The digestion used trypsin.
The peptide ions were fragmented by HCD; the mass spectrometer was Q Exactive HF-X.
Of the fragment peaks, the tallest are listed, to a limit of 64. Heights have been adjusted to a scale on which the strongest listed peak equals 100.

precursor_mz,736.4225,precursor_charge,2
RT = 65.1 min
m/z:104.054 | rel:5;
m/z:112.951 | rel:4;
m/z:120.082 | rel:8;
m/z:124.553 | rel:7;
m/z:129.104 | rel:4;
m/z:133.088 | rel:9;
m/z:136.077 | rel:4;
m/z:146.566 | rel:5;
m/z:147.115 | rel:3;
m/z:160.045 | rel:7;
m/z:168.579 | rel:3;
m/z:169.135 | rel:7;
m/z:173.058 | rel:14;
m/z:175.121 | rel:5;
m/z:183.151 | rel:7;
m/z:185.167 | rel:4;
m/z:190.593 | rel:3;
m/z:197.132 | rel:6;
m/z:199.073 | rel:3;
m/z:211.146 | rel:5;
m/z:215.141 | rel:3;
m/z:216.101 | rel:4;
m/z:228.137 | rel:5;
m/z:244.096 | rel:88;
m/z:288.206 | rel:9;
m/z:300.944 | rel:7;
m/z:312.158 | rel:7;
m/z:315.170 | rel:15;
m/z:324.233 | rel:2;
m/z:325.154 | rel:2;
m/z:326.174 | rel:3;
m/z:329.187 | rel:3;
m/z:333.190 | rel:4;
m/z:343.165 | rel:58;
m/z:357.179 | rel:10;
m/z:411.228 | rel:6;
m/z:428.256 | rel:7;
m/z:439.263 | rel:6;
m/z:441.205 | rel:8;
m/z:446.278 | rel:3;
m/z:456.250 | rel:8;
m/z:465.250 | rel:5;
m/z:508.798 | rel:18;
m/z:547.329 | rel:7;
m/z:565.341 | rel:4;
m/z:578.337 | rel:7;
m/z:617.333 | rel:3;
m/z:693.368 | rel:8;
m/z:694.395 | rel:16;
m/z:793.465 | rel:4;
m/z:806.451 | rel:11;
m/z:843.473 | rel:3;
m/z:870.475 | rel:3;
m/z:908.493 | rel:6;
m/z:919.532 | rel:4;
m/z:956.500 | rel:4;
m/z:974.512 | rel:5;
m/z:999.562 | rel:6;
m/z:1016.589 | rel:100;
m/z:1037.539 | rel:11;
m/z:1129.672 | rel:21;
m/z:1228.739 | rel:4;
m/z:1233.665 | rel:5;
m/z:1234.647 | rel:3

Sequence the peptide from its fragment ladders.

For the precursor at m/z 736.4225 in charge state 2+, the neutral mass is 1470.830 Da.

y ions in order from the C-terminus, measured from water plus a proton (19.018):
y1 147.115: +128.097 = K
y ion 465.250: +318.135 = a stretch that the mass alone does not identify
y ion 578.337: +113.087 = L/I
y ion 693.368: +115.031 = D
y ion 806.451: +113.083 = L/I
y ion 919.532: +113.081 = L/I
y ion 1016.589: +97.057 = P
y ion 1129.672: +113.083 = L/I
y ion 1228.739: +99.067 = V
Last y -> MH+ (whole peptide): 243.10 = a gap (could be D + Q, or E + N, or G + W, in either order)

The b ions, taken from the N-terminus, build up from a proton (1.007):
b2 173.058: +172.051 = a gap (could be D + G, in either order)
b3 244.096: +71.038 = A
b4 343.165: +99.069 = V
b5 456.250: +113.085 = L/I

The steps fix [gap 172.051]AVLPLLDL[gap 318.135]K, where a mass stands for residues that they leave open. Read L as L or I.

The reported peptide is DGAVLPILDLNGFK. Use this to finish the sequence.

Gap 172.051 -> DG (172.048)
Gap 318.135 -> NGF (318.133)
The peptide's calculated mass is 1470.808 Da.

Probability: 99%
Peak annotations: 120.082 imm(F), 129.104 y1-H2O, 147.115 y1, 173.058 b2, 183.151 internal LP-CO, 211.146 internal LP, 216.101 a3, 228.137 internal LN, 244.096 b3, 315.170 a4, 324.233 internal LPI, 325.154 b4-H2O, 343.165 b4, 428.256 a5, 439.263 internal PILD, 456.250 b5, 465.250 y4, 508.798 y9 2+, 565.341 y10 2+, 578.337 y5, 693.368 y6, 806.451 y7, 919.532 y8, 999.562 y9-NH3, 1016.589 y9, 1129.672 y10, 1228.739 y11